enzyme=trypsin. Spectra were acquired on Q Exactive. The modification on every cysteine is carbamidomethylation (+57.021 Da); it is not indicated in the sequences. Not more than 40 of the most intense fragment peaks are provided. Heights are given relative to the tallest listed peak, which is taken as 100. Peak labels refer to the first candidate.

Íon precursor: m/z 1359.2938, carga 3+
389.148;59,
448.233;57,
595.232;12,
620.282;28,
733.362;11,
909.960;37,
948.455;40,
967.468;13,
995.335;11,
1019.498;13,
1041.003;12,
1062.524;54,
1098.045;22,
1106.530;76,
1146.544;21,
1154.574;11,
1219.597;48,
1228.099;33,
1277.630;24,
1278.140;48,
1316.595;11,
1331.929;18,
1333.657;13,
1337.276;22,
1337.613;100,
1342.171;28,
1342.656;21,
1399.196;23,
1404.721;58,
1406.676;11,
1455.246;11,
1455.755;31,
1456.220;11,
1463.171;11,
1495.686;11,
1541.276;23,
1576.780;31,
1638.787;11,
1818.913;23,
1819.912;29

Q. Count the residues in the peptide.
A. Residues: 36.

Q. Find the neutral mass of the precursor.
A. With 1.00728 as the proton mass, (m/z − 1.00728) × 3 = 4074.860 Da.

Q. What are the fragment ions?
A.
- 448.233: y3 +CLR
- 620.282: y5 +GD
- 733.362: y6 +L
- 948.455: y8 +SQ
- 1019.498: y9 +A
- 1106.530: y10 +S
- 1219.597: y11 +I
- 1404.721: y13 +GK
- 1576.780: y15 +GD
- 1818.913: y17 +NK
- 909.960: y17^2
- 967.468: y18^2 +D
- 1041.003: y19^2 +F
- 1154.574: y21^2 +NL
- 1228.099: y22^2 +F
- 1277.630: y23^2 +V
- 1342.171: y24^2 +E
- 1455.246: y26^2 +IL
- 1541.276: y28^2 +GD
- 389.148: b3 +(+42.01)-AQM(+15.99)
- 995.335: b8
- 1333.657: y24-NH3^2
- 1278.140: y23^2 iso1
- 1455.755: y26^2 iso1
- 1819.912: y17 iso1

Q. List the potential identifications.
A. (+42.01)-AQM(+15.99)SEDQM(+15.99)GDILEVFNLFDNKGDGKISASQLGDCLR
Posterior probability: 99%

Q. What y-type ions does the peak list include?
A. y3, y5, y6, y8, y9, y10, y11, y13, y15, y17, y18, y19, y21, y22, y23, y24, y26 and y28.

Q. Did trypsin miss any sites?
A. Yes, 2: after K21 and K25.